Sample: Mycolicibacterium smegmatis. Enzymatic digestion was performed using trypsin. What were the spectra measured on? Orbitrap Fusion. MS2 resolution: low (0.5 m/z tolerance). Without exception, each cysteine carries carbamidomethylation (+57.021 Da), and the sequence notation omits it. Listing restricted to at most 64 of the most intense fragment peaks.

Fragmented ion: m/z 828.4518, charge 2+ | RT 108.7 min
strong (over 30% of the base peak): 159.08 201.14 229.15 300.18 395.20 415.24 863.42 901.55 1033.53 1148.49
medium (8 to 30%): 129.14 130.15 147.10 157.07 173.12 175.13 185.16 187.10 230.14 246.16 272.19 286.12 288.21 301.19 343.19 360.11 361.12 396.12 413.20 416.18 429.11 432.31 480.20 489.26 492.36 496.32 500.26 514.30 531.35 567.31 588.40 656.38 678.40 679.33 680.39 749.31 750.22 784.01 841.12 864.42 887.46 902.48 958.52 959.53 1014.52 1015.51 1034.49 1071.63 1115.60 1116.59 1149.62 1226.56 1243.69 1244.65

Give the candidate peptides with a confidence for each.
DLALQTLAEIVEQGR, 99%

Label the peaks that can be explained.
y1: 175.13
y3: 360.11
y4: 489.26
y5: 588.40
y8: 901.55
y9: 1014.52
y10: 1115.60
y11: 1243.69
b2: 229.15
b3: 300.18
b4: 413.20
y1-H2O: 157.07
y3-NH3: 343.19
b4-H2O: 395.20
a2: 201.14
a3: 272.19
b4-H2O isotope: 396.12
y8 isotope: 902.48
y9 isotope: 1015.51
y10 isotope: 1116.59

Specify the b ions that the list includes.
b2, b3 and b4.